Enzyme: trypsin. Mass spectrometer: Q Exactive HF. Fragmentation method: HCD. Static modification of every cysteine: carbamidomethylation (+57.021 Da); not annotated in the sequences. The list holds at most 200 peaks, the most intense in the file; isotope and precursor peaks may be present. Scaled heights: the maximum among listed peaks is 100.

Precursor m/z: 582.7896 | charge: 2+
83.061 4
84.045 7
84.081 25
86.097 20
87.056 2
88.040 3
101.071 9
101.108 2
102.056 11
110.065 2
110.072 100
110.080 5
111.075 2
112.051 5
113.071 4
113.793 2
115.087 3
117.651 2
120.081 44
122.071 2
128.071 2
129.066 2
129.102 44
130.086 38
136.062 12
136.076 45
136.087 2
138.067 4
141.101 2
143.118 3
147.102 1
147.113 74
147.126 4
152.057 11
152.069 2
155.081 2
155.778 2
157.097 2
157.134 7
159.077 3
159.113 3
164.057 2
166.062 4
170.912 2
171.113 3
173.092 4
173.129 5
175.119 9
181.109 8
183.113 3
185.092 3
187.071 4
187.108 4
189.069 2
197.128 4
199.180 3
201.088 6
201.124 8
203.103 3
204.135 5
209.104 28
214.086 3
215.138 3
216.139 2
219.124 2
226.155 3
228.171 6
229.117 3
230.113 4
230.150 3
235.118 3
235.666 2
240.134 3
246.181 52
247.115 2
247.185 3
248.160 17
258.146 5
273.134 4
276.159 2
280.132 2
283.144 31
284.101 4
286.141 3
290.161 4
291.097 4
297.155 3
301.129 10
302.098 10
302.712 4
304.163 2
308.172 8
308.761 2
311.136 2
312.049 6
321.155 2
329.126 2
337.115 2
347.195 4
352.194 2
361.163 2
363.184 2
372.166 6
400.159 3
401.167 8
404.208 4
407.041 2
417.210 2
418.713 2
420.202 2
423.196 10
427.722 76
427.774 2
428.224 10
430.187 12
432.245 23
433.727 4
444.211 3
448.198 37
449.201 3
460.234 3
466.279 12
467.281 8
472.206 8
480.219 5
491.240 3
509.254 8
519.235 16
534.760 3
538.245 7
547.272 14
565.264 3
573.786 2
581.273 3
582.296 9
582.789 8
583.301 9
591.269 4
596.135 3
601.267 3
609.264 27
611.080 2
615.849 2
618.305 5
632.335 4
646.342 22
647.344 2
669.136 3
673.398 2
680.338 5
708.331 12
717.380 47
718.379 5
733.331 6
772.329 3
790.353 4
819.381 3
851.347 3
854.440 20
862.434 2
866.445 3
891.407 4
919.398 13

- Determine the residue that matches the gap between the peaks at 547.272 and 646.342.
  The separation is 99.070, consistent with valine (V) at residue mass 99.068.

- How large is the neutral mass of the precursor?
  1163.565 Da. Working: subtract the proton mass 1.00728 from the m/z, then multiply by 2.

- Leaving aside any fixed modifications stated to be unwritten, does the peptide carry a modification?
  The answer is no.

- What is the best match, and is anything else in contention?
  FYHAVDGEVK
Match confidence: almost certain, 99%

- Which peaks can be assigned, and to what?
  84.045	immonium E-H2O
84.081	immonium K-NH3
88.040	immonium D
101.108	immonium K
102.056	immonium E
110.072	immonium H
111.075	immonium H iso1
120.081	immonium F
129.102	y1-H2O
130.086	y1-NH3
136.076	immonium Y
143.118	internal AV-CO
147.113	y1
159.077	internal GE-CO
171.113	internal AV
181.109	internal HA-CO
187.071	internal GE
201.124	internal EV-CO
209.104	internal HA
228.171	y2-H2O
229.117	internal EV
246.181	y2
247.185	y2 iso1
273.134	internal YH-CO
283.144	a2
286.141	internal AVD
301.129	internal YH
302.098	internal DGE
308.172	internal HAV
311.136	b2
372.166	internal YHA
401.167	internal VDGE
418.713	y8-H2O²⁺
420.202	a3
423.196	internal HAVD
427.722	y8²⁺
428.224	y8²⁺ iso1
430.187	b3-H2O
432.245	y4
448.198	b3
449.201	b3 iso1
491.240	a4
509.254	y9²⁺
519.235	b4
547.272	y5
573.786	precursor-H2O²⁺
582.789	precursor²⁺
618.305	b5
646.342	y6
647.344	y6 iso1
717.380	y7
718.379	y7 iso1
733.331	b6
790.353	b7
854.440	y8
919.398	b8

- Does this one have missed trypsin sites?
  Missed cleavages: none.

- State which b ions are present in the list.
  b2, b3, b4, b5, b6, b7 and b8.

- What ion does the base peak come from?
  You are looking at immonium H at m/z 110.072, which corresponds to the immonium ion of histidine.

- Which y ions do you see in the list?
  y1, y2, y4, y5, y6, y7, y8 and y9.